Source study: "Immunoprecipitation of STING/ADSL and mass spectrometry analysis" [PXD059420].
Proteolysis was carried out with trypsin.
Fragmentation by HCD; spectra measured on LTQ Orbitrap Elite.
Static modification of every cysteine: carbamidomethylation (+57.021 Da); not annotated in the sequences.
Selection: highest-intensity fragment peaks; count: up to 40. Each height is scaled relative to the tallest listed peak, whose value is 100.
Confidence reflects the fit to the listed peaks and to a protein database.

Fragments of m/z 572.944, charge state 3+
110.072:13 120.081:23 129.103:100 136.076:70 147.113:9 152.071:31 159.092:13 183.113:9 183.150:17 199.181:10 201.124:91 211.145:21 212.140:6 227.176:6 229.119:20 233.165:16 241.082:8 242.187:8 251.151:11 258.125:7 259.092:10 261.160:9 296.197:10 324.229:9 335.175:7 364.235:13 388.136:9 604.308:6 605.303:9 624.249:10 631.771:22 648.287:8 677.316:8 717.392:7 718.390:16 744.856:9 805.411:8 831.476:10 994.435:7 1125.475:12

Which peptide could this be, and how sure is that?
DLLLHMQELCEGMK
Match confidence: very high, 99%
Alternatives: none found

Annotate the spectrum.
110.072 is imm. H, 129.103 is y1-H2O, 147.113 is y1, 201.124 is a2, 229.119 is b2, 335.175 is y3, 364.235 is internal-LLH, 624.249 is y5, 631.771 is y10++, 744.856 is y12++, 994.435 is y8, 1125.475 is y9